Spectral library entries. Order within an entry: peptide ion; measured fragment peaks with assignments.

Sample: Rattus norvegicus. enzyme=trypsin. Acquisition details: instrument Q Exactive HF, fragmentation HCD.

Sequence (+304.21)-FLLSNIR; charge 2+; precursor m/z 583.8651
'120.081' '40' <F immonium>
'136.076' '15'
'158.093' '22' <y1-NH3>
'159.092' '41'
'175.119' '100' <y1>
'200.139' '11'
'202.082' '11'
'227.175' '6'
'228.135' '8'
'230.170' '18'
'233.180' '7'
'252.146' '7'
'271.176' '14' <y2-NH3>
'288.203' '12' <y2>
'295.151' '7'
'301.129' '6'
'305.214' '30' <cleaved tag>
'312.178' '7'
'315.166' '11' <internal LSN>
'323.225' '16'
'376.237' '6'
'383.254' '6'
'385.219' '15' <y3-NH3>
'388.288' '6'
'390.304' '7'
'402.246' '7' <y3>
'408.260' '6'
'418.298' '16'
'424.288' '10' <a1>
'428.251' '7' <internal LLSN>
'434.257' '13'
'436.255' '24'
'451.320' '24'
'452.283' '37' <b1>
'475.241' '8'
'489.278' '9' <y4>
'531.383' '9'
'533.326' '16'
'549.339' '23'
'565.367' '45' <b2>
'588.326' '11'
'602.363' '10' <y5>
'614.383' '8'
'630.361' '10'
'660.426' '9'
'678.451' '18' <b3>
'696.408' '19'
'715.447' '9' <y6>
'717.368' '7'
'732.390' '8'
'747.473' '7' <b4-H2O>
'765.483' '11' <b4>
'879.527' '8' <b5>
'937.560' '8'
'988.565' '7'
'989.561' '8'
'992.574' '8'
'993.577' '9'
'994.580' '11'
'1005.586' '33'
'1006.586' '51'
'1009.597' '45'
'1010.601' '48'
'1011.604' '49'
Match probability: 99%